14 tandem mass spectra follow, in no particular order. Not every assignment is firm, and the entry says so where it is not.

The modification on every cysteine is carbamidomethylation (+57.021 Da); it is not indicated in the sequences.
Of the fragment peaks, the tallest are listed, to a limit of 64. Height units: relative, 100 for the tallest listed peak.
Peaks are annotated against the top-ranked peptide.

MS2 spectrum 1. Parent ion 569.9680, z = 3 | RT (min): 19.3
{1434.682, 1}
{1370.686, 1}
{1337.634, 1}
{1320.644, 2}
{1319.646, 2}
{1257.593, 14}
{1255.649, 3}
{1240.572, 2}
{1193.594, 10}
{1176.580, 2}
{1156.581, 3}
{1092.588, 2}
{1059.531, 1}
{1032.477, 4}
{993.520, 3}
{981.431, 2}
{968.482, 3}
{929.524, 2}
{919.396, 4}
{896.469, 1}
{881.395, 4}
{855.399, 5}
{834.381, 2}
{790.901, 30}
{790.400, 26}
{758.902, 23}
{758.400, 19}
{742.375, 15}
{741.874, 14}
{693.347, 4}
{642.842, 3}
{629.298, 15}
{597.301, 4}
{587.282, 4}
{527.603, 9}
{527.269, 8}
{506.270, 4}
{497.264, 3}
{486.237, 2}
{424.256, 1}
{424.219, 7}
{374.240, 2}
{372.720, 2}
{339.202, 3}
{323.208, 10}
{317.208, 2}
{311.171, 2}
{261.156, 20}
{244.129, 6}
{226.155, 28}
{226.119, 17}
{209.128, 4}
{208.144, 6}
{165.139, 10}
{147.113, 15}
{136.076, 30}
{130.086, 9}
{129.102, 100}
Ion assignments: 147.113 [y1]; 261.156 [y2]; 424.219 [y3]; 587.282 [y4]; 919.396 [y7]; 1032.477 [y8]; 1257.593 [y10]; 629.298 [y10^2+]; 693.347 [y11^2+]; 741.874 [y12^2+]; 790.400 [y13^2+]; 527.269 [y13^3+]; 226.155 [b2]; 323.208 [b3]; 642.842 [b11^2+]; 129.102 [y1-H2O]; 130.086 [y1-NH3]; 244.129 [y2-NH3]; 855.399 [y7-CH4SO]; 968.482 [y8-CH4SO]; 1193.594 [y10-CH4SO]; 1240.572 [y10-NH3]; 597.301 [y10-CH4SO^2+]; 758.400 [y13-CH4SO^2+]; 208.144 [b2-H2O]; 209.128 [b2-NH3]; 226.119 [internal-PQ]; 339.202 [internal-PQL]; 486.237 [internal-PQLM[Oxidation]]; 136.076 [imm Y]; 527.603 [y13^3+ M+1]; 742.375 [y12^2+ M+1]; 758.902 [y13-CH4SO^2+ M+1]; 790.901 [y13^2+ M+1]
Top candidate: KPPKPQLM[Oxidation]ANYYNK (99%)

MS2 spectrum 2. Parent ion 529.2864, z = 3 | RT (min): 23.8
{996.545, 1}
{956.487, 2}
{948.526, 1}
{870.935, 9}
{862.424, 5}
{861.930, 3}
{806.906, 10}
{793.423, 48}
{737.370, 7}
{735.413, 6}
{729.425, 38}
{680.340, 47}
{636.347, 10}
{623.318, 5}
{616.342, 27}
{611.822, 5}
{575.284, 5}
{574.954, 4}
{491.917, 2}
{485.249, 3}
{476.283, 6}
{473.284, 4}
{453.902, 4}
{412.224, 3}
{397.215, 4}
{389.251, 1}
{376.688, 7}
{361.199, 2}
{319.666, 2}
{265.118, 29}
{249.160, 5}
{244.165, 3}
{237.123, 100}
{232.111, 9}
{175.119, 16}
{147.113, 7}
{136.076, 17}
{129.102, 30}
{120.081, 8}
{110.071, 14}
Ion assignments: 175.119 [y1]; 473.284 [y4]; 636.347 [y5]; 735.413 [y6]; 948.526 [y8]; 319.666 [b6^2+]; 376.688 [b7^2+]; 793.423 [parent^2+]; 110.071 [imm H]; 136.076 [imm Y]
Top candidate: DSKGLHNVVYGIQR (90%)

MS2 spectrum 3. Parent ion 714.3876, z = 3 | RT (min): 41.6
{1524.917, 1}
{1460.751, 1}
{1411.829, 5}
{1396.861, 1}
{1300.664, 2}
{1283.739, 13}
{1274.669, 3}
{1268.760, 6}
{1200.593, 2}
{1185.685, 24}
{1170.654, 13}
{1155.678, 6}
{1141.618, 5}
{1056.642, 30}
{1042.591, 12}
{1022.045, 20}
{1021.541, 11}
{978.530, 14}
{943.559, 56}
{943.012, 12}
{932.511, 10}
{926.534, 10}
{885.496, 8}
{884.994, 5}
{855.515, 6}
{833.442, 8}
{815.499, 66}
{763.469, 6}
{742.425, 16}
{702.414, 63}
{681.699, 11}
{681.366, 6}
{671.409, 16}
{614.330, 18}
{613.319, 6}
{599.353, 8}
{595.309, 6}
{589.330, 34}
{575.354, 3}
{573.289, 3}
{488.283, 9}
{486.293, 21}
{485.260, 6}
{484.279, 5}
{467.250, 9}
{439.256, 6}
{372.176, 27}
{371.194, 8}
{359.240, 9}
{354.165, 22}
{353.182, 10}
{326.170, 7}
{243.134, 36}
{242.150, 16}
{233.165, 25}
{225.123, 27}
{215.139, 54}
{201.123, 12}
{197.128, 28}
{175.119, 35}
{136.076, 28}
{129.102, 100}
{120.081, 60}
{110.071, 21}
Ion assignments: 175.119 [y1]; 614.330 [y4]; 742.425 [y5]; 855.515 [y6]; 1170.654 [y9]; 1283.739 [y10]; 1411.829 [y11]; 1524.917 [y12]; 884.994 [y14^2+]; 1021.541 [y17^2+]; 681.366 [y17^3+]; 136.076 [imm Y]; 681.699 [y17^3+ M+1]; 885.496 [y14^2+ M+1]; 1022.045 [y17^2+ M+1]
Top candidate: VSADEDLKLSDLLKYYLR (90%)

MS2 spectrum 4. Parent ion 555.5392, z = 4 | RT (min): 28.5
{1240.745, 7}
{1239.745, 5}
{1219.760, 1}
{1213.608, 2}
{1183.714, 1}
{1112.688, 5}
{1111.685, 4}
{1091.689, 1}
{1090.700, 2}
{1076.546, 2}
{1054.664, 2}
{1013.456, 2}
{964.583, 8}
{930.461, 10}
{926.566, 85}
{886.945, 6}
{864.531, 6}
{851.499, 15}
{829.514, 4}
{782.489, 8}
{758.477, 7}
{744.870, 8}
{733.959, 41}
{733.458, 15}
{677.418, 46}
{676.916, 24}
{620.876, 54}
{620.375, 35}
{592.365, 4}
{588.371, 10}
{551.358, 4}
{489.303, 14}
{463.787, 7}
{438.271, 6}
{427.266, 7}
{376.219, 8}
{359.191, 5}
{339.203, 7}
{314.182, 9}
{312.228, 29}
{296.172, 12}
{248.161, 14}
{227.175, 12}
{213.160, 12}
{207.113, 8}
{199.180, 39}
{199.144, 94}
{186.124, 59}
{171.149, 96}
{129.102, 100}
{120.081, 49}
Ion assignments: 1076.546 [y8]; 1213.608 [y9]; 744.870 [y11^2+]; 886.945 [y14^2+]; 930.461 [y15^2+]; 213.160 [b2]; 120.081 [imm F]
Top candidate: IVFSGNLFQHQEDSKKWR (90%)

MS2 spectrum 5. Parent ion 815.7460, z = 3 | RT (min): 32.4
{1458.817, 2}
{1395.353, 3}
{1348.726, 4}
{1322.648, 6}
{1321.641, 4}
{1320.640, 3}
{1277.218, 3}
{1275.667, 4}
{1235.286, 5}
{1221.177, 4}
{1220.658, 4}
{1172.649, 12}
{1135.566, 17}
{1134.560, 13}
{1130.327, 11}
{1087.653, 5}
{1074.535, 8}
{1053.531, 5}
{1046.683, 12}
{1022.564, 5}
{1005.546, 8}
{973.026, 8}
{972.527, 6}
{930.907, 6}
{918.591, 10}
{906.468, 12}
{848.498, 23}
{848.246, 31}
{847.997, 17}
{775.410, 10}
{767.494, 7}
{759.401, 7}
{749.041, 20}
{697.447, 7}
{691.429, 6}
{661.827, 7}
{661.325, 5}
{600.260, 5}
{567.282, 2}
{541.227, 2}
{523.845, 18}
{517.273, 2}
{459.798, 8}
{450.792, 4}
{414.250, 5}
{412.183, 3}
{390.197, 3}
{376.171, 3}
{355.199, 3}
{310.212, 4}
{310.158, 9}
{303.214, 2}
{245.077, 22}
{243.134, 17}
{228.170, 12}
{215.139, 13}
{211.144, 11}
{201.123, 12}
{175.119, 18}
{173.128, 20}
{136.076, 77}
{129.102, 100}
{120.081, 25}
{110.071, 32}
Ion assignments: 175.119 [y1]; 517.273 [y4]; 759.401 [y6]; 906.468 [y7]; 1005.546 [y8]; 1220.658 [y10]; 1348.726 [y12]; 1074.535 [y19^2+]; 749.041 [y20^3+]; 201.123 [b2]; 355.199 [b4]; 173.128 [a2]; 120.081 [imm F]
Top candidate: SLPGEQEQEVAGSKVFLEIDNR (90%)

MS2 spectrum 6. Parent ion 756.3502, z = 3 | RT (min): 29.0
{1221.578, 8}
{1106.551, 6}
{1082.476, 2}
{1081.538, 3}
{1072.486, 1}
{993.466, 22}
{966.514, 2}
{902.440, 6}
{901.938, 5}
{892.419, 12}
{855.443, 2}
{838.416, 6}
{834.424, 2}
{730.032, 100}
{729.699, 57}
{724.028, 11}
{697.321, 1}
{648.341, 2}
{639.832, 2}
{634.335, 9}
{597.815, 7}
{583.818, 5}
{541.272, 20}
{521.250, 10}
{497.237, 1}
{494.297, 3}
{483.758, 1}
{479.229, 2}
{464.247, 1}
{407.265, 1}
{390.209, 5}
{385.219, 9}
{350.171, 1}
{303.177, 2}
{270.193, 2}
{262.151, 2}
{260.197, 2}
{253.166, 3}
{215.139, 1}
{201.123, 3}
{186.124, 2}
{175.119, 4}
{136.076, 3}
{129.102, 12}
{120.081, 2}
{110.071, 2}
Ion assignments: 175.119 [y1]; 464.247 [y4]; 1082.476 [y9]; 1072.486 [b10]; 110.071 [imm H]; 120.081 [imm F]
Top candidate: AFHDM[Oxidation]GGVQLICNNMVTSTR (60%)

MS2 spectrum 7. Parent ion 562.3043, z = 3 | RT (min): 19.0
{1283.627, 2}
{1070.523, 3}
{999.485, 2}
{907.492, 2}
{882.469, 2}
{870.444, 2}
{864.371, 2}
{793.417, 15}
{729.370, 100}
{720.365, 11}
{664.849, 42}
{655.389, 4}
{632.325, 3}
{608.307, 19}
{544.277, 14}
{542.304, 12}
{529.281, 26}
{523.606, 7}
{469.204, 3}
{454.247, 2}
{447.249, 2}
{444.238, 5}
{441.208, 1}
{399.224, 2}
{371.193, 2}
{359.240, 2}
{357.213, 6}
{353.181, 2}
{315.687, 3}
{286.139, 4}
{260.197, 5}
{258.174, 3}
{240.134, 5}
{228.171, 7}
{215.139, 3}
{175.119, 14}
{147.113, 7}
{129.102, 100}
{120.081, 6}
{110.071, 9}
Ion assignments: 175.119 [y1]; 359.240 [y3]; 258.174 [y4^2+]; 315.687 [y5^2+]; 444.238 [y7^2+]; 544.277 [y9^2+]; 608.307 [y10^2+]; 664.849 [y11^2+]; 729.370 [y12^2+]; 793.417 [y13^2+]; 529.281 [y13^3+]; 228.171 [b2]; 357.213 [b3]; 870.444 [y7-NH3]; 999.485 [y8-NH3]; 1070.523 [y9-NH3]; 720.365 [y12-H2O^2+]; 353.181 [internal-ELQ-H2O]; 371.193 [internal-ELQ]
Top candidate: VKELQAEQEDRALR (99%)

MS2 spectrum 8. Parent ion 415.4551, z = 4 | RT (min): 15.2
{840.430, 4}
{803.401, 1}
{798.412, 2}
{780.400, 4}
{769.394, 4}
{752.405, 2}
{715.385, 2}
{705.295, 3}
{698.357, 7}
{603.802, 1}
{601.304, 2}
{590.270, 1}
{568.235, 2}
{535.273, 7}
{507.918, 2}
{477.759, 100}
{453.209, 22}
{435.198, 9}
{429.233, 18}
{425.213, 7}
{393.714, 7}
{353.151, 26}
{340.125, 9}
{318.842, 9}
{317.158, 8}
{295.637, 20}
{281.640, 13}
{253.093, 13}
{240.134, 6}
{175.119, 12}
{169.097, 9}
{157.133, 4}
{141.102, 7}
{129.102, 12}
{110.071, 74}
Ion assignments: 175.119 [y1]; 715.385 [y6]; 393.714 [y7^2+]; 429.233 [y8^2+]; 477.759 [y9^2+]; 318.842 [y9^3+]; 535.273 [y10^2+]; 603.802 [y11^2+]; 507.918 [y14^3+]; 253.093 [b2]; 340.125 [b3]; 453.209 [b4]; 590.270 [b5]; 295.637 [b5^2+]; 705.295 [b6]; 353.151 [b6^2+]; 601.304 [y5-NH3]; 698.357 [y6-NH3]; 769.394 [y7-NH3]; 840.430 [y8-NH3]; 435.198 [b4-H2O]; 425.213 [a4]; 141.102 [internal-PA-CO]; 169.097 [internal-PA]; 240.134 [internal-PAA]; 110.071 [imm H]
Top candidate: HDSLHDPAAPSRAER (99%)

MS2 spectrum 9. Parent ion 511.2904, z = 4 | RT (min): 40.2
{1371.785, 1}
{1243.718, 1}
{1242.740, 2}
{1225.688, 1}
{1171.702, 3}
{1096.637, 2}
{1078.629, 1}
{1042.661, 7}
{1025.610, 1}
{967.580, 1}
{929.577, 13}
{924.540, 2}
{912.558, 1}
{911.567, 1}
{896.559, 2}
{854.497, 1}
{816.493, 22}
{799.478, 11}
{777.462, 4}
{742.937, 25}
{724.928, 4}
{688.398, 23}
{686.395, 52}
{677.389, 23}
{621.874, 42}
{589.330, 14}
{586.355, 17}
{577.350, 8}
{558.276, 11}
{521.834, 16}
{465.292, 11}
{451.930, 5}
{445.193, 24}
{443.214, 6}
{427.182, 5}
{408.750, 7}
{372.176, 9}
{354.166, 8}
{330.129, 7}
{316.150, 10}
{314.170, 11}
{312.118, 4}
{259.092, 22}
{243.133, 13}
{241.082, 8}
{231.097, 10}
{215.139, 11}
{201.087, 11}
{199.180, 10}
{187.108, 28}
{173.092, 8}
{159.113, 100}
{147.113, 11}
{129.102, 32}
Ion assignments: 147.113 [y1]; 589.330 [y5]; 688.398 [y6]; 816.493 [y7]; 408.750 [y7^2+]; 929.577 [y8]; 465.292 [y8^2+]; 1042.661 [y9]; 521.834 [y9^2+]; 1171.702 [y10]; 586.355 [y10^2+]; 1242.740 [y11]; 621.874 [y11^2+]; 1371.785 [y12]; 686.395 [y12^2+]; 742.937 [y13^2+]; 799.478 [y14^2+]; 187.108 [b2]; 316.150 [b3]; 445.193 [b4]; 558.276 [b5]; 129.102 [y1-H2O]; 911.567 [y8-H2O]; 912.558 [y8-NH3]; 577.350 [y10-H2O^2+]; 677.389 [y12-H2O^2+]; 427.182 [b4-H2O]; 159.113 [a2]; 173.092 [internal-EA-CO]; 201.087 [internal-EA]; 215.139 [internal-EL-CO]; 231.097 [internal-EE-CO]; 241.082 [internal-EE-H2O]; 243.133 [internal-EL]; 259.092 [internal-EE]; 312.118 [internal-EAE-H2O]; 314.170 [internal-LEA]; 330.129 [internal-EAE]; 354.166 [internal-EEL-H2O]; 372.176 [internal-EEL]; 443.214 [internal-LEAE]
Top candidate: SVEELLEAELLKVANKEK (99%)

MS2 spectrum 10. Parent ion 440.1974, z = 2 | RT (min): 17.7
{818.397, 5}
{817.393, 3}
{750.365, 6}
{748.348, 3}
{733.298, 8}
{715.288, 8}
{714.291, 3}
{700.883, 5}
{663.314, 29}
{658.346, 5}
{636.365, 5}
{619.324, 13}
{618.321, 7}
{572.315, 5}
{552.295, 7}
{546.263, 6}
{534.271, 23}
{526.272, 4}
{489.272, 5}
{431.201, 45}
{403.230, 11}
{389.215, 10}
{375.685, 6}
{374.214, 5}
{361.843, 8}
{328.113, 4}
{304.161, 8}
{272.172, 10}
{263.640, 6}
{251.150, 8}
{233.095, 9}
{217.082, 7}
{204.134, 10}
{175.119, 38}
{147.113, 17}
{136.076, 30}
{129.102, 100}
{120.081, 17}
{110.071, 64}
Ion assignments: 175.119 [y1]; 304.161 [y2]; 403.230 [y3]; 534.271 [y4]; 663.314 [y5]; 217.082 [b2]; 328.113 [b3-H2O]
Top candidate: DTEMVER (99%)

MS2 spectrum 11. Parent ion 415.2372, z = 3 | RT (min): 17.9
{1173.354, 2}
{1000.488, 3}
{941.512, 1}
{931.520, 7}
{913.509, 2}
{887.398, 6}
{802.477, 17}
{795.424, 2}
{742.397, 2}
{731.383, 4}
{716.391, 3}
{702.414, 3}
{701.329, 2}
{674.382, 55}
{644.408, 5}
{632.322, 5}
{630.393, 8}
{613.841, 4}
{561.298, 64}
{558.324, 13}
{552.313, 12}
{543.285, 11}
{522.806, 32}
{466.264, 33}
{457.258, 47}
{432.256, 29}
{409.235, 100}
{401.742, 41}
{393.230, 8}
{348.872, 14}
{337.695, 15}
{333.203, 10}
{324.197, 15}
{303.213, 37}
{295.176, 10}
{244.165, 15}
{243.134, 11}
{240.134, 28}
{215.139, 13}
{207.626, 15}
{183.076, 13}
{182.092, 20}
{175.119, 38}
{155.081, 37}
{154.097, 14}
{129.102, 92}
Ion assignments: 175.119 [y1]; 303.213 [y2]; 432.256 [y3]; 561.298 [y4]; 674.382 [y5]; 337.695 [y5^2+]; 802.477 [y6]; 401.742 [y6^2+]; 931.520 [y7]; 466.264 [y7^2+]; 522.806 [y8^2+]; 348.872 [y8^3+]; 558.324 [y9^2+]; 207.626 [y3-H2O^2+]; 543.285 [y4-H2O]; 393.230 [y6-NH3^2+]; 913.509 [y7-H2O]; 457.258 [y7-H2O^2+]; 182.092 [b2-H2O]; 183.076 [b2-NH3]; 295.176 [b3-H2O]; 552.313 [b5-H2O]; 333.203 [b6-H2O^2+]; 795.424 [b7-NH3]; 409.235 [parent-H2O^3+]; 215.139 [internal-LE-CO]; 243.134 [internal-LE]
Top candidate: QALEKLEEKR (99%)

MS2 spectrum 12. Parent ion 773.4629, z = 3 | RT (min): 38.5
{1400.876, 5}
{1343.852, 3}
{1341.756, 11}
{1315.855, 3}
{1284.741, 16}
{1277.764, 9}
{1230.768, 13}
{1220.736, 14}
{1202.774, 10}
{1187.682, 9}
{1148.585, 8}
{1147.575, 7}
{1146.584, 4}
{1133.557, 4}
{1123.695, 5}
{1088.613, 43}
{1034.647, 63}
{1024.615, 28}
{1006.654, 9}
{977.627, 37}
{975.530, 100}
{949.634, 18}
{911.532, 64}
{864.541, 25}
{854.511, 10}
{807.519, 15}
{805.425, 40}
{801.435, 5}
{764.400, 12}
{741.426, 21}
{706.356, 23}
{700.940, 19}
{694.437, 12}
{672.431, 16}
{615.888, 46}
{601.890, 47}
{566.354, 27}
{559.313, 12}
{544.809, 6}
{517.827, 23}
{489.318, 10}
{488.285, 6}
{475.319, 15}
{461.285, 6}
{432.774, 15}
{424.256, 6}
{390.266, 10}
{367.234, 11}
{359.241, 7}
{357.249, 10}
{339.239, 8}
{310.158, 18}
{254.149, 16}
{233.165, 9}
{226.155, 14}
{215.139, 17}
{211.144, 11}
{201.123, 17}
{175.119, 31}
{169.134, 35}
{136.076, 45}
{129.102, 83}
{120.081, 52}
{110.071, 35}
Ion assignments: 566.354 [y10^2+]; 1230.768 [y11]; 615.888 [y11^2+]; 1400.876 [y13]; 700.940 [y13^2+]; 1088.613 [b10]; 544.809 [b10^2+]; 1187.682 [b11]; 129.102 [y1-H2O]; 136.076 [imm Y]
Top candidate: KLSKYSNPVAVIITQLTITTK (60%)

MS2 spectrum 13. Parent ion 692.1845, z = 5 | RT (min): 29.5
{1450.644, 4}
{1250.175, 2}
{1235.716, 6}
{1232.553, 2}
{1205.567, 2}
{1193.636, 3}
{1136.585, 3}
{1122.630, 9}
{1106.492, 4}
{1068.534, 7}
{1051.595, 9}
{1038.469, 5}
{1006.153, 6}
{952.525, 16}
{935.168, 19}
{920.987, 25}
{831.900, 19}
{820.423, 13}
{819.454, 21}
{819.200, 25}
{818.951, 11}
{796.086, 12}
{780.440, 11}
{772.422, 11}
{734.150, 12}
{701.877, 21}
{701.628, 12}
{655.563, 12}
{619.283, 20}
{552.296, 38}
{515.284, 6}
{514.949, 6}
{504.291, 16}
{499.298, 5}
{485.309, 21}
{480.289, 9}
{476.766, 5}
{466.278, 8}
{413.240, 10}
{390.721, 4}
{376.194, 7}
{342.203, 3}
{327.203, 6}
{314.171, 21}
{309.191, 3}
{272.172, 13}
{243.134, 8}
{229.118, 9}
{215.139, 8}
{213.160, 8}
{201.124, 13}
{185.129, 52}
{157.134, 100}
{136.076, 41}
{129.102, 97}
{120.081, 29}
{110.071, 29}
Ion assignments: 376.194 [y3]; 504.291 [y4]; 309.191 [y5^2+]; 780.440 [y6]; 390.721 [y6^2+]; 952.525 [y8]; 476.766 [y8^2+]; 1051.595 [y9]; 1122.630 [y10]; 1235.716 [y11]; 1136.585 [y19^2+]; 935.168 [y24^3+]; 185.129 [b2]; 314.171 [b3]; 413.240 [b4]; 480.289 [b9^2+]; 157.134 [a2]; 201.124 [internal-VT]; 213.160 [internal-VI]; 215.139 [internal-LE-CO]; 229.118 [internal-EV]; 243.134 [internal-LE]; 342.203 [internal-LEV]; 110.071 [imm H]; 136.076 [imm Y]
Top candidate: ALEVIKPAHILQEKEEQHQLAVTAYLKNSR (90%)

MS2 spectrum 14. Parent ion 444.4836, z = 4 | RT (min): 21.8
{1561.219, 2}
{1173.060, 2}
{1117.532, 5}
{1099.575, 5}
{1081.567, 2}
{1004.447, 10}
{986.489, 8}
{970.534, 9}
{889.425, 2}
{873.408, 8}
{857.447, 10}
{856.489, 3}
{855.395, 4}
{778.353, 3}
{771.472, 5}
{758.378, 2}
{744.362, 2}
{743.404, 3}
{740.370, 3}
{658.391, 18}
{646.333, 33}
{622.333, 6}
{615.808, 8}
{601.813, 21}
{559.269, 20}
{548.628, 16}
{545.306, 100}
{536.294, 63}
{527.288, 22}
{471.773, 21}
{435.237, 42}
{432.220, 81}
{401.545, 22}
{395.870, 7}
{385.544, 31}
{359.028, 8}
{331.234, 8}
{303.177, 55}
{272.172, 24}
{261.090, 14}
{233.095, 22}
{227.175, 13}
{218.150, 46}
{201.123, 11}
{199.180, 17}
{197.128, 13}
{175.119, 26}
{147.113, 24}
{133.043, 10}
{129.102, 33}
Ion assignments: 175.119 [y1]; 303.177 [y2]; 432.220 [y3]; 545.306 [y4]; 658.391 [y5]; 771.472 [y6]; 548.628 [y13^3+]; 261.090 [b2]; 889.425 [b7]; 1004.447 [b8]; 1117.532 [b9]; 559.269 [b9^2+]; 615.808 [b10^2+]; 527.288 [y4-H2O]; 435.237 [y7-NH3^2+]; 233.095 [a2]; 199.180 [internal-LI-CO]; 227.175 [internal-LI]
Top candidate: MENERTKDLIIEQR (99%)

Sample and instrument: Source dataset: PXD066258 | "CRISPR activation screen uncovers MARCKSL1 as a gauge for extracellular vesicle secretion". Sample: Homo sapiens. The peptides result from digestion with trypsin. Note that fragmentation was by HCD.